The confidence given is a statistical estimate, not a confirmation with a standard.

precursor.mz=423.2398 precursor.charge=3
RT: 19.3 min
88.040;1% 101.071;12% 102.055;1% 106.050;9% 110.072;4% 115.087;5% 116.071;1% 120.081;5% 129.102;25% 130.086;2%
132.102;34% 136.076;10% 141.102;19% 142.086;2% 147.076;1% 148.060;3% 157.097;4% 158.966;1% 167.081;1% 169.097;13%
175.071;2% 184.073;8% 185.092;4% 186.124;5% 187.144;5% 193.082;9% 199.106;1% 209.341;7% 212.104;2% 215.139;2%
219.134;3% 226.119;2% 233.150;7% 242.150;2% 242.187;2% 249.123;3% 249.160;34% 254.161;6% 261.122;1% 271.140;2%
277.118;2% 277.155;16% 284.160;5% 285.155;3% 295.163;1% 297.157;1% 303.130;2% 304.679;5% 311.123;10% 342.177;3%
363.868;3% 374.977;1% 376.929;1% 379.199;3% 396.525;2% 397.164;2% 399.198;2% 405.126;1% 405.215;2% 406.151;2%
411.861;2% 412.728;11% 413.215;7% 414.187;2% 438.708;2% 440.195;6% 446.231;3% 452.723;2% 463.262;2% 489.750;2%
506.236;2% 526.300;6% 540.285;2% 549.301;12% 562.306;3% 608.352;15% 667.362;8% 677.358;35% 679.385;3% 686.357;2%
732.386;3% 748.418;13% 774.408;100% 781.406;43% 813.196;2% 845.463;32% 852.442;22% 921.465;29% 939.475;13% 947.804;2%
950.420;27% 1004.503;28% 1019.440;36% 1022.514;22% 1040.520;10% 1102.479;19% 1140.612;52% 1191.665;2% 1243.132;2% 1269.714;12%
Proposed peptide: SPKALNYFKSL
How sure: probable, 95%
Modified residues: none
Theoretical neutral mass: 1266.6972 Da
Cleavages seen: 6 of 10
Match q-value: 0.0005
Protein match: Tudor domain-containing protein 15 (TDRD15, B5MCY1)
Location: 137-147
Observed mass: 1266.698 Da
Order not shown by the fragments: S1-P2, A4-L5, N6-Y7, F8-K9
Fragment assignments: Imm-F 120.081 | y1+ 132.102 | Imm-Y 136.076 | b3++ 157.097 | b2-H2O+ 167.081 | b2+ 185.092 | y2+ 219.134 | b5++ 249.160 | b7-NH3++ 379.199 | b7+ 774.408

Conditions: The sample analysed here came from Homo sapiens. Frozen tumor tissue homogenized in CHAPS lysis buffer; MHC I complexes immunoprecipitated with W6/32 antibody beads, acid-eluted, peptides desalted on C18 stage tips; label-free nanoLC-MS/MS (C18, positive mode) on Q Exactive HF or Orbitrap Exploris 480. Sample details: material: lung tumor tissue; clinical group: non-small cell lung carcinoma; extract: MHC class I immunoprecipitation (W6/32), eluted peptides. Enzyme field: none; sample not digested.